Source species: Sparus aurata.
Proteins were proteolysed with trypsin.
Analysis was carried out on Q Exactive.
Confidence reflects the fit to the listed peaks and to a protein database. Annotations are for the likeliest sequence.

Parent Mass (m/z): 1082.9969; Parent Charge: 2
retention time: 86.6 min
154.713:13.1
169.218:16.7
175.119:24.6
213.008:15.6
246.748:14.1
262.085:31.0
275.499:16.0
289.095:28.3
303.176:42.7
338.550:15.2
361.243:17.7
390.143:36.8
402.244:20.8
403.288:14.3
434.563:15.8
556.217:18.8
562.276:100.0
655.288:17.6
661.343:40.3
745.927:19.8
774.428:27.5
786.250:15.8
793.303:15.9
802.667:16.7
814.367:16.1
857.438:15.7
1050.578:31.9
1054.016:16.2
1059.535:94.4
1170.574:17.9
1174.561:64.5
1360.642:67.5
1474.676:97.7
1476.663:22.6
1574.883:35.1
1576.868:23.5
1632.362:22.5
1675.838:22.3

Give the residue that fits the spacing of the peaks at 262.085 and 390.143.
The residue matching the gap of 128.058 is glutamine (Q), residue mass 128.059.

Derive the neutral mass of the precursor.
(m/z − 1.00728) × 2 = 2163.979 Da.

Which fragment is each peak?
mz,ion
175.119,y1
262.085,b2
289.095,internal C(cam)Q
303.176,y2
390.143,b3
402.244,y3
562.276,y4
661.343,y5
774.428,y6
1059.535,y9
1174.561,y10
1360.642,y11
1474.676,y12

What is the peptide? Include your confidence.
#1 TC(cam)QTTVNWDGNNLVC(cam)VQR (confident, 99%)

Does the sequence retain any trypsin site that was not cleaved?
Missed cleavages: none.

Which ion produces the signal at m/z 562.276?
Ion: y4. m/z: 562.276. Corresponds to the last 4 residues (CVQR), charge 1+.

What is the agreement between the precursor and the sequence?
Theoretical m/z 1082.9968; mass error +0.1 ppm.

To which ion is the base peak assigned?
Ion: y4. m/z: 562.276. Corresponds to the last 4 residues (CVQR), charge 1+.